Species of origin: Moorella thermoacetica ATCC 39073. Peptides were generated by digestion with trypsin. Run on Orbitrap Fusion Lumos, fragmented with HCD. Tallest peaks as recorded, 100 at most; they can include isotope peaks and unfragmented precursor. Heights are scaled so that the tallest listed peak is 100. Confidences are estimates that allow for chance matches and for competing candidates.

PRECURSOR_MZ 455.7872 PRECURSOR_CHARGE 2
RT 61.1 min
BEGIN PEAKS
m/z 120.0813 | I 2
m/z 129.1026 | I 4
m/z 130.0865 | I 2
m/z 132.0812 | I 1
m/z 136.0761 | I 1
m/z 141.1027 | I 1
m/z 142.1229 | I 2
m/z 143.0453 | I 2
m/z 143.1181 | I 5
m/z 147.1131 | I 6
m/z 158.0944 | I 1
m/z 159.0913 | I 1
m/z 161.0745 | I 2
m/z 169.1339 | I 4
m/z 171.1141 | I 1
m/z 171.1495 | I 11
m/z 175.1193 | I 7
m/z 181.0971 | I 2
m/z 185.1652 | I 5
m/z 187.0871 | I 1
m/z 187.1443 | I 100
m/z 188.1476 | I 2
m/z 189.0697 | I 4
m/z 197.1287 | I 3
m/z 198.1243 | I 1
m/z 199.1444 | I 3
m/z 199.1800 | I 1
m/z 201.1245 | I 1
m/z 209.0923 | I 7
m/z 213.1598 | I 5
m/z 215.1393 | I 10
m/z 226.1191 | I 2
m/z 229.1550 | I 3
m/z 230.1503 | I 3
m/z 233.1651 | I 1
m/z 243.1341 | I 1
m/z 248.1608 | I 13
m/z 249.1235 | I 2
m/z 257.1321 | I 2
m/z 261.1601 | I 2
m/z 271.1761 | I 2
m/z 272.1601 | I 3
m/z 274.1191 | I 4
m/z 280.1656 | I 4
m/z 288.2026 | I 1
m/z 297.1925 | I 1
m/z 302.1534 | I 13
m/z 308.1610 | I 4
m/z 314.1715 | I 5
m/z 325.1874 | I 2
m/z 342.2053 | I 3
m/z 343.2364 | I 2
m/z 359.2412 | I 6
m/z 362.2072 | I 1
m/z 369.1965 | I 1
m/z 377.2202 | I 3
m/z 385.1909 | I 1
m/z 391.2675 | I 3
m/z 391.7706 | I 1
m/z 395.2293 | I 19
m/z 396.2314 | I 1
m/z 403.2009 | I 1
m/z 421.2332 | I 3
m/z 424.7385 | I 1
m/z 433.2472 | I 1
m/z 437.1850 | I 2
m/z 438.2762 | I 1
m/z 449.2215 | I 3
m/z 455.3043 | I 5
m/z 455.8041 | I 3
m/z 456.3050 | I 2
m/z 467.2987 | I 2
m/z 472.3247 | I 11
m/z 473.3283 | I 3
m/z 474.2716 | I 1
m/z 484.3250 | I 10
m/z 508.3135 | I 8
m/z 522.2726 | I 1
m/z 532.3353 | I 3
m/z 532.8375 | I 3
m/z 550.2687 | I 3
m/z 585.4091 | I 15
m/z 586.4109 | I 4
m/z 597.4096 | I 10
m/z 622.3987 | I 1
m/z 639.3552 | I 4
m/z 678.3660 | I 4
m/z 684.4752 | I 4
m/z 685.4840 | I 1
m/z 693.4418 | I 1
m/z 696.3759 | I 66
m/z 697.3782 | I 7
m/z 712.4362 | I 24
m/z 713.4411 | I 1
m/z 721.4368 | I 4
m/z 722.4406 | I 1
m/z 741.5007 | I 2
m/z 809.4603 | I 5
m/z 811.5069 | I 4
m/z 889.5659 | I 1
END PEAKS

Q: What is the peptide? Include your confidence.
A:
1. VVDLPVLR | 90%

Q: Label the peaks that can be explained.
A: [(158.0944, "y(1)-NH3"), (171.1495, "a(2)"), (175.1193, "y(1)"), (199.1444, "b(2)"), (271.1761, "y(2)-NH3"), (288.2026, "y(2)"), (314.1715, "b(3)"), (467.2987, "y(4)-NH3"), (484.3250, "y(4)"), (597.4096, "y(5)"), (712.4362, "y(6)"), (713.4411, "y(6) isotope"), (811.5069, "y(7)")]

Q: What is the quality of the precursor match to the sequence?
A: Using the theoretical m/z of 455.7897, one obtains an error of -5.4 ppm.

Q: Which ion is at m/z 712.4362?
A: The peak at m/z 712.4362 comes from y(6), that is, the last 6 residues (DLPVLR), charge 1+.

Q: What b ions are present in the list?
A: b2 and b3.

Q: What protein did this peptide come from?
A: Probable tRNA sulfurtransferase (thiI, Q2RM06), residues 303 to 310 (other genes whose proteins hold it: 1).